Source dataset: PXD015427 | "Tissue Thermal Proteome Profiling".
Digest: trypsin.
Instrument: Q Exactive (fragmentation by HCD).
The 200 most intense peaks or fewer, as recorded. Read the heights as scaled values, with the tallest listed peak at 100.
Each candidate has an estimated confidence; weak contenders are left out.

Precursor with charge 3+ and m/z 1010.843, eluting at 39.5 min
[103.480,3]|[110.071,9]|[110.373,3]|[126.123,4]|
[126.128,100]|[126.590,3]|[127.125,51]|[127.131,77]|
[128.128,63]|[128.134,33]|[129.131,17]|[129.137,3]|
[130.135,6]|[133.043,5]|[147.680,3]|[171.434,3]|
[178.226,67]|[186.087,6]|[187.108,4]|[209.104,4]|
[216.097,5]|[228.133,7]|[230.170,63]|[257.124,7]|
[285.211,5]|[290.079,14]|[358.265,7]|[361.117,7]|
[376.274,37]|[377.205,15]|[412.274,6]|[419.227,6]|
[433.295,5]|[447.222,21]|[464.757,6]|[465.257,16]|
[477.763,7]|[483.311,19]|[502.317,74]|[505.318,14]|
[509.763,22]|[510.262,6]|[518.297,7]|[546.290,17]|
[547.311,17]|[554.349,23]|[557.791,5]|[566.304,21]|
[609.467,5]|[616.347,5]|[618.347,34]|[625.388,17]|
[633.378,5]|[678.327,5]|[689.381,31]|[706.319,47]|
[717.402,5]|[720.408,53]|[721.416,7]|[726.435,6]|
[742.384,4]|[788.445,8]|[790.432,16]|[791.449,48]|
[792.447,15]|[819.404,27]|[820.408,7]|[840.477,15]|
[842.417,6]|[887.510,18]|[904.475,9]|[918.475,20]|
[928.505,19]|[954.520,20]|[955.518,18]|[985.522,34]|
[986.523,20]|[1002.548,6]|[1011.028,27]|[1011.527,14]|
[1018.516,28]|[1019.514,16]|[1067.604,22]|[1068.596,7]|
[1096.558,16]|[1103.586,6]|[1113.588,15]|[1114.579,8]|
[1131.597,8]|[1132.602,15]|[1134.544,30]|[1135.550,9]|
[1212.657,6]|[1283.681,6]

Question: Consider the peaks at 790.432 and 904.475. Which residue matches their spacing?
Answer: The gap equals 114.043 and corresponds to asparagine (N), which has a residue mass of 114.043.

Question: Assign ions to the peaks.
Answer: 376.274 y1, 505.318 y2, 633.378 y3, 720.408 y4, 791.449 y5, 928.505 y6, 464.757 y6^2, 985.522 y7, 1113.588 y8, 1212.657 y9, 1283.681 y10, 377.205 b1, 547.311 b3, 618.347 b4, 689.381 b5, 790.432 b6, 904.475 b7, 1018.516 b8, 1131.597 b9, 358.265 y1-H2O, 616.347 y3-NH3, 1096.558 y8-NH3, 412.274 b2-CH4SO, 483.311 b3-CH4SO, 554.349 b4-CH4SO, 625.388 b5-CH4SO, 726.435 b6-CH4SO, 840.477 b7-CH4SO, 954.520 b8-CH4SO, 1067.604 b9-CH4SO, 257.124 int(AAN), 361.117 int(C(+57.02)EA), 110.071 imm H, 133.043 imm C(cam), 230.170 intact tag, 126.123 tag reporter, 126.128 tag reporter, 127.125 tag reporter, 127.131 tag reporter, 128.128 tag reporter, 128.134 tag reporter, 129.131 tag reporter, 129.137 tag reporter, 130.135 tag reporter, 721.416 y4 iso1, 792.447 y5 iso1, 955.518 b8-CH4SO iso1, 986.523 y7 iso1, 1019.514 b8 iso1

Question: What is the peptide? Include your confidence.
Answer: (+229.16)-M(+15.99)VAAATNNLC(+57.02)EAANAAVQGHASQEK(+229.16), probability 99%

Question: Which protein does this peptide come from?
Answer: Talin 1 (Tln1, G3V852), residues 2448 to 2472 (not unique: other genes encoding it, 1).